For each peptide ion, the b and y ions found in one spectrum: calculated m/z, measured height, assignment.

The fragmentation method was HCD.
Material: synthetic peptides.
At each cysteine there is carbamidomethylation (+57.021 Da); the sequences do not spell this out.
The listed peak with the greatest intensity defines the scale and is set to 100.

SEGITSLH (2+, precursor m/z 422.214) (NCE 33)
• 156.0768 — 100 y1
• 217.0819 — 40 b2
• 269.1608 — 20 y2
• 274.1034 — 22 b3
• 356.1928 — 17 y3
• 457.2405 — 34 y4
• 570.3246 — 5 y5
• 627.3461 — 31 y6
• 756.3887 — 2 y7

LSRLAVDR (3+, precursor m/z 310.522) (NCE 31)
• 175.1190 — 32 y1
• 290.1459 — 8 y2
• 357.2245 — 6 b3
• 365.2219 — 4 y6++
• 389.2143 — 10 y3
• 408.7379 — 100 y7++
• 460.2514 — 14 y4
• 470.3085 — 1 b4
• 541.3456 — 2 b5
• 573.3355 — 15 y5

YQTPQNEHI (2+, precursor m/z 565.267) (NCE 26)
• 269.1608 — 4 y2
• 292.1292 — 88 b2
• 369.1825 — 12 y6++
• 393.1768 — 30 b3
• 398.2034 — 2 y3
• 419.7063 — 10 y7++
• 483.7356 — 4 y8++
• 499.7200 — 2 b8++
• 512.2463 — 7 y4
• 640.3049 — 4 y5
• 737.3577 — 99 y6
• 838.4053 — 100 y7
• 966.4639 — 3 y8

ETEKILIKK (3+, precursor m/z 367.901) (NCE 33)
• 147.1128 — 57 y1
• 194.6496 — 4 y3++
• 231.0975 — 6 b2
• 251.1916 — 6 y4++
• 275.2078 — 100 y2
• 371.7811 — 5 y6++
• 388.2918 — 56 y3
• 436.3024 — 2 y7++
• 478.2948 — 3 b8++
• 486.8262 — 3 y8++
• 488.2351 — 3 b4
• 501.3759 — 41 y4
• 601.3192 — 3 b5
• 614.4600 — 16 y5
• 742.5549 — 5 y6

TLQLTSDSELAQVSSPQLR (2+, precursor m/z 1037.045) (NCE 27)
• 175.1190 — 10 y1
• 215.1390 — 10 b2
• 288.2030 — 5 y2
• 343.1976 — 38 b3
• 456.2816 — 21 b4
• 513.3143 — 63 y4
• 557.3293 — 10 b5
• 600.3464 — 47 y5
• 644.3614 — 4 b6
• 687.3784 — 100 y6
• 759.3883 — 13 b7
• 786.4468 — 50 y7
• 846.4203 — 8 b8
• 914.5054 — 48 y8
• 929.9789 — 6 y17++
• 975.4630 — 12 b9
• 985.5425 — 59 y9
• 1088.5470 — 12 b10
• 1098.6266 — 33 y10
• 1159.5841 — 11 b11
• 1227.6692 — 14 y11
• 1287.6427 — 7 b12
• 1314.7012 — 23 y12
• 1386.7111 — 16 b13
• 1429.7281 — 22 y13
• 1473.7432 — 4 b14
• 1516.7601 — 44 y14
• 1617.8079 — 43 y15
• 1730.8920 — 18 y16